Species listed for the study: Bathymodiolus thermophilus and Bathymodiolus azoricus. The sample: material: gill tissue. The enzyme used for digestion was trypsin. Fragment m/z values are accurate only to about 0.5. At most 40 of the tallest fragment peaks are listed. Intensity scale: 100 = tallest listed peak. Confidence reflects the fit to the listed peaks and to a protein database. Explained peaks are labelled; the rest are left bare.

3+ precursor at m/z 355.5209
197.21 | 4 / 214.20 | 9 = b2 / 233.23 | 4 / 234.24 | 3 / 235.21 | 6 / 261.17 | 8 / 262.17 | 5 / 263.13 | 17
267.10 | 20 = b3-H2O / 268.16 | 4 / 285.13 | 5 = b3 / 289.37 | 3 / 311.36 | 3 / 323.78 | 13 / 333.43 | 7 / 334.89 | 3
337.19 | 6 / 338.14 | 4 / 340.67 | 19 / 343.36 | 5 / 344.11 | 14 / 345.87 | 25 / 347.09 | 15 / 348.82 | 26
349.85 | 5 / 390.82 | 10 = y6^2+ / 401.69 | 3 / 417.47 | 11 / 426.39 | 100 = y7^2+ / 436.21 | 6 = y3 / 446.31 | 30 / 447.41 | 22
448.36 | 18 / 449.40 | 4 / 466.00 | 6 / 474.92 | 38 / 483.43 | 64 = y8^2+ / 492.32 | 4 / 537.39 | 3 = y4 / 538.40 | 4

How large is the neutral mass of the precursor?
(m/z − 1.00728) × 3 = 1063.541 Da.

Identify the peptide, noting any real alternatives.
VNADKTFNR (0.99)